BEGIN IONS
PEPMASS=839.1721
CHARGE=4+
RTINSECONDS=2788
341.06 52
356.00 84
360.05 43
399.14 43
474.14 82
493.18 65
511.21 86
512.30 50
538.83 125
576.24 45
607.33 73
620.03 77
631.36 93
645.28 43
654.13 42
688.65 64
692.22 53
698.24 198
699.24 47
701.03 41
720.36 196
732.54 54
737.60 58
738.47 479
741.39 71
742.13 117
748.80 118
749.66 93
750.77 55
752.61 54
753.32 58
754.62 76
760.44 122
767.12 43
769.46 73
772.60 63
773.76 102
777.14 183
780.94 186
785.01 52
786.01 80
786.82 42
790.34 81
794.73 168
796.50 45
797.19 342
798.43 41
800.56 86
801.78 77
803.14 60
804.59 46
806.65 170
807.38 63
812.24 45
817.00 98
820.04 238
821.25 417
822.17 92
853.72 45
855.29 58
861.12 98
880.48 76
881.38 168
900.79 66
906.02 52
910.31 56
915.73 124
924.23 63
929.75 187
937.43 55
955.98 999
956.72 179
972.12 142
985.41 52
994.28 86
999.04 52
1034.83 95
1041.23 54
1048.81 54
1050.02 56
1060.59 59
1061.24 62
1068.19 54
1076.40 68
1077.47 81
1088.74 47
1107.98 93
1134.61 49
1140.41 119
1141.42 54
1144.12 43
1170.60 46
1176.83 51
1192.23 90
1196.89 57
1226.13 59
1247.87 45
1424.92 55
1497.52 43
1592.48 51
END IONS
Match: TEEKPEEEPAPEEHKPQSLQELVSHTVVR at M+1
ID confidence: 0.85
Next best: -
Molecular formula: C144H230N40O52; Monoisotopic mass: 3351.6583 Da; Measured neutral mass: 3352.659 Da (M+1 peak)
Assigned peaks:
474.14 y4
698.24 y6 +SH
797.19 y7 +V
910.31 y8 +L
861.12 y15 2+
738.47 y19 3+
955.98 y25 3+
360.05 b3 +TEE
972.12 b8
1140.41 b10 +PA
817.00 b14 2+
881.38 b15 2+ +K
356.00 y3-NH3
748.80 b13 2+ or y13 2+
929.75 y16 2+ or b16 2+
994.28 y17 2+ or b26 3+
699.24 y6 M+1
1141.42 b10 M+1

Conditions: The proteins underwent trypsin digestion. Spectra were acquired by CID fragmentation. Fragment m/z values are accurate only to about 0.5.